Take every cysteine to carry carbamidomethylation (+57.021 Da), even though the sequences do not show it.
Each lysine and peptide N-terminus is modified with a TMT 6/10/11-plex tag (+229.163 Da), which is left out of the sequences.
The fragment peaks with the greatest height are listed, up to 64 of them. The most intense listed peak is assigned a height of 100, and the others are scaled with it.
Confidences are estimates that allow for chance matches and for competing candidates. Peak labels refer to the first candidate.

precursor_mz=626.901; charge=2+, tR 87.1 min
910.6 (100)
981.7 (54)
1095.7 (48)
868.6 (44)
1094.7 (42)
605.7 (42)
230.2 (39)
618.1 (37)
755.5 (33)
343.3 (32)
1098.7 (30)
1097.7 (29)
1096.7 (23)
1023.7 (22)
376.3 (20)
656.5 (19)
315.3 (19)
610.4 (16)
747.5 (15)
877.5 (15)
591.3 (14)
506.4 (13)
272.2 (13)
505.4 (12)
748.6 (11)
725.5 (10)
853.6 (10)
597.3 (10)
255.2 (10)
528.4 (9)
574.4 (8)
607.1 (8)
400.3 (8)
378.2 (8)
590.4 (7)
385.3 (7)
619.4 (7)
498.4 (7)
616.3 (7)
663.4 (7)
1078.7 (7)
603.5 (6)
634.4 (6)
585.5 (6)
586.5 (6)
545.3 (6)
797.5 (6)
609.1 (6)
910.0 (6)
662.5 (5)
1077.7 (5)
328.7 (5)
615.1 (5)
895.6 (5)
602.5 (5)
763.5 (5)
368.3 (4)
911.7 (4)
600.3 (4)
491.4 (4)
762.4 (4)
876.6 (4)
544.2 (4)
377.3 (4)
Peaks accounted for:
910.6,y8
981.7,b7
868.6,b6
618.1,parent-H2O++
755.5,b5
343.3,b1
656.5,b4
315.3,a1
272.2,y2
725.5,y6
853.6,y7
597.3,y5
255.2,y2-NH3
528.4,b3
400.3,b2
385.3,y3
498.4,y4
1078.7,b8
368.3,y3-NH3
911.7,y8 isotope
Top candidate: IGQQVIIPR
Match confidence: very strong
Modified residues: only the fixed ones | Elemental formula: C54[13C]4H102N15[15N]O14 | Intensity explained: 44% | Protein match: Ubiquitin carboxyl-terminal hydrolase 37 (USP37, Q86T82) | Species: Homo sapiens

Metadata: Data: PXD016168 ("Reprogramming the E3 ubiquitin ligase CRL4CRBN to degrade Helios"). Sample organism: Homo sapiens. Recorded for this sample: run type: fraction series; strain: Jurkat; material: cells; health: T-cell acute lymphoblastic leukemia cell line; time: 4 hours; tmt channels: vehicle (DMSO) x3, ALV1 1 µM, ALV2 1 µM; fraction: 12. The proteins underwent trypsin digestion. Mass spectrometer: Orbitrap Fusion Lumos. Fragmentation method: CID. MS2 resolution: low (0.5 m/z tolerance).